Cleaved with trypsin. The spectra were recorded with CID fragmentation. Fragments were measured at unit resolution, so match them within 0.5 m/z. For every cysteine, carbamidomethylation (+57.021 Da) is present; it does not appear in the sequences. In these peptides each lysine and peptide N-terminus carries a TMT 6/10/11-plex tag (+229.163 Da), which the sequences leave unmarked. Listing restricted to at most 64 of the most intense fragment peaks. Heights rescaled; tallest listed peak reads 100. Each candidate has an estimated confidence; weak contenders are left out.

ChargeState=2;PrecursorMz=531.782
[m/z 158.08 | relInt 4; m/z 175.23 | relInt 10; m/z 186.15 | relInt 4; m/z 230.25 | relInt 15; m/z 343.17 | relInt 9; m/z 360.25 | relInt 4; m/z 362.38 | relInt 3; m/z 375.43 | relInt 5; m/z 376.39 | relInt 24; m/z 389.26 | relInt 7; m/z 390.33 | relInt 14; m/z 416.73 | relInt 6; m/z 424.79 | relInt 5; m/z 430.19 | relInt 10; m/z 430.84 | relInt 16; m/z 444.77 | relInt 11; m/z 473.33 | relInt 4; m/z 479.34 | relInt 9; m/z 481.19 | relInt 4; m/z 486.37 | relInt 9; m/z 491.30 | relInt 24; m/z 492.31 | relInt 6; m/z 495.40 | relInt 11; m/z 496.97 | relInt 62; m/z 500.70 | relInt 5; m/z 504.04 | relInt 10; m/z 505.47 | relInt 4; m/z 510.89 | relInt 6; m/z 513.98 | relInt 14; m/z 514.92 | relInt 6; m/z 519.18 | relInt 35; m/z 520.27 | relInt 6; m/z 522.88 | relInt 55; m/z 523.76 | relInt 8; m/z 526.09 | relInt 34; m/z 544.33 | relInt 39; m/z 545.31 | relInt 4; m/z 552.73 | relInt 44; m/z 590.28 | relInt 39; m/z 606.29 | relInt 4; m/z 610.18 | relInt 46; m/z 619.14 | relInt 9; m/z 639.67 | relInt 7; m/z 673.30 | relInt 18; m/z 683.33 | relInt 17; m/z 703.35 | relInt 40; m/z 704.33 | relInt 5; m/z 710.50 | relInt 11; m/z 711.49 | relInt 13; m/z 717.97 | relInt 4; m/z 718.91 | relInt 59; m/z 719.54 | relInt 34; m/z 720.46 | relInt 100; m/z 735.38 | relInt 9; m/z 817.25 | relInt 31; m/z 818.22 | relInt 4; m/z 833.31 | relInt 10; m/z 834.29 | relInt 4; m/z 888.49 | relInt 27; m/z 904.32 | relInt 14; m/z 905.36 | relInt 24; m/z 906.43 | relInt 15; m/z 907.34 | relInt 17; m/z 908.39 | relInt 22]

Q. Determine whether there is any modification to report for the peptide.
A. Negative.

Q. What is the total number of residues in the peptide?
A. The peptide has 7 residues.

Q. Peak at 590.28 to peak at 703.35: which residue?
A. Here the gap is 113.07, a match for leucine or isoleucine (L/I) with its residue mass of 113.08.

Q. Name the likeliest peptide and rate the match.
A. CEAINAR
Match probability: 99%

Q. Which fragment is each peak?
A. 158.08 -> y1-NH3; 175.23 -> y1; 343.17 -> y3-NH3; 360.25 -> y3; 362.38 -> a1; 390.33 -> b1; 473.33 -> y4; 491.30 -> a2; 519.18 -> b2; 520.27 -> b2 M+1; 522.88 -> precursor-H2O++; 544.33 -> y5; 545.31 -> y5 M+1; 590.28 -> b3; 673.30 -> y6; 703.35 -> b4; 704.33 -> b4 M+1; 817.25 -> b5; 818.22 -> b5 M+1; 888.49 -> b6

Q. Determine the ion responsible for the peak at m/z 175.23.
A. Assignment for m/z 175.23: y1, i.e. the last residue (R), charge 1+.